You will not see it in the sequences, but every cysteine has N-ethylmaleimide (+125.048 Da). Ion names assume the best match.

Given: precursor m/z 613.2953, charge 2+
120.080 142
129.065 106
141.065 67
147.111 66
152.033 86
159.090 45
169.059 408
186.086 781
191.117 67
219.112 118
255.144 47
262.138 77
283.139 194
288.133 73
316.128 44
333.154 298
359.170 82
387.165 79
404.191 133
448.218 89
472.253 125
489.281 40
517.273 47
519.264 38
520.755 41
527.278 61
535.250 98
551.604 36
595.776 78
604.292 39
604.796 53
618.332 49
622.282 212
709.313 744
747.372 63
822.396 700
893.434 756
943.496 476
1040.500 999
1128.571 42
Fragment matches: 1040.500: y9+; 186.086: b2+; 893.434: y8+; 709.313: y6+; 822.396: y7+; 169.059: b2-NH3+; 333.154: b3+; 622.282: y5+; 120.080: immonium F; 404.191: b4+; 219.112: int(FA); 535.250: y4+; 448.218: y3+; 387.165: b4-NH3+; 262.138: y2+; 191.117: int(FA-CO); 147.111: y1+; 604.796: p-H2O++ M+1; 517.273: b5+; 159.090: immonium W; 316.128: b3-NH3+; 520.755: y9++; 489.281: a5+; 604.292: p-H2O++
Best candidate: GQFALSSSWDK
Assignment confidence: 0.99
Mods: none
Chemical formula: C55H80N14O18
Mass error: -1.2 ppm
Share of listed intensity explained: 79%
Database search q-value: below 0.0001
Neutral mass: 1224.576 Da
Peptide ends: one end was not made by the enzyme
Order taken from the database: G1-Q2

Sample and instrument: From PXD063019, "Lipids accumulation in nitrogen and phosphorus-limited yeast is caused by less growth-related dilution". The study covers Yarrowia lipolytica and Rhodotorula toruloides. Recorded for this sample: strain: IFO0880; material: cells; method: label-free data-dependent acquisition, Orbitrap Fusion Lumos. Protease for the digest: trypsin. Fragmented by HCD.